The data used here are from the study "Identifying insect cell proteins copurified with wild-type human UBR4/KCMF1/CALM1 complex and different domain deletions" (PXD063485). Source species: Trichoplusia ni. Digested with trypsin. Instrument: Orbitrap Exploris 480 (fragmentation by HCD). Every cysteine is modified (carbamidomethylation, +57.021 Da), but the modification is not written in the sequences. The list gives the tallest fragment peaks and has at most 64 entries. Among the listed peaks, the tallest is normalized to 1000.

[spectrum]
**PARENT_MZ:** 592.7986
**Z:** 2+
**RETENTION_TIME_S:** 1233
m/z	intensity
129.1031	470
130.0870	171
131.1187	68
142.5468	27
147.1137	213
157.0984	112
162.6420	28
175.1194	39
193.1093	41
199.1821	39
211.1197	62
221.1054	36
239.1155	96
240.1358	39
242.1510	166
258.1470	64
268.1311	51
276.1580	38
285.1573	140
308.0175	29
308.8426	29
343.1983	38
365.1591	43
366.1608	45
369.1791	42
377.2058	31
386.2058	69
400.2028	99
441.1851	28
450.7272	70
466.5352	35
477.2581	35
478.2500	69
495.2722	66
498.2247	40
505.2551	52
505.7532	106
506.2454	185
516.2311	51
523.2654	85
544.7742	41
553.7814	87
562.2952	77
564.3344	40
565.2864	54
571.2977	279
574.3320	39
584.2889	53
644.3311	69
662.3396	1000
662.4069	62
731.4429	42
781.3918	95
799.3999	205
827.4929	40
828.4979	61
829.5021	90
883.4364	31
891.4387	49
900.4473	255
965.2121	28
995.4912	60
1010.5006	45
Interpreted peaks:
147.1137 y1
276.1580 y2
377.2058 y3
478.2500 y4
565.2864 y5
662.3396 y6
799.3999 y7
400.2028 y7(2+)
900.4473 y8
450.7272 y8(2+)
157.0984 b1
285.1573 b2
386.2058 b3
523.2654 b4
130.0870 y1-NH3
258.1470 y2-H2O
644.3311 y6-H2O
781.3918 y7-H2O
1010.5006 y9-H2O
505.7532 y9-H2O(2+)
268.1311 b2-NH3
369.1791 b3-NH3
505.2551 b4-H2O
891.4387 b8-H2O
129.1031 a1
495.2722 a4
584.2889 precursor-NH3(2+)
211.1197 int. TH-CO
221.1054 int. TH-H2O
239.1155 int. TH
516.2311 int. PSTTE
Proposed peptides:
- (carb)-LQTHPSTTEK | 90%
Mods: carbamylation on the N-terminus
Chemical formula: C49H81N15O19
Calculated monoisotopic mass: 1183.5833 Da
Mass error: -0.6 ppm
Bond coverage: 9 of 9
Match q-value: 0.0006
Protein's organism: Trichoplusia ni
Precursor neutral mass: 1183.583 Da
Order taken from the database: none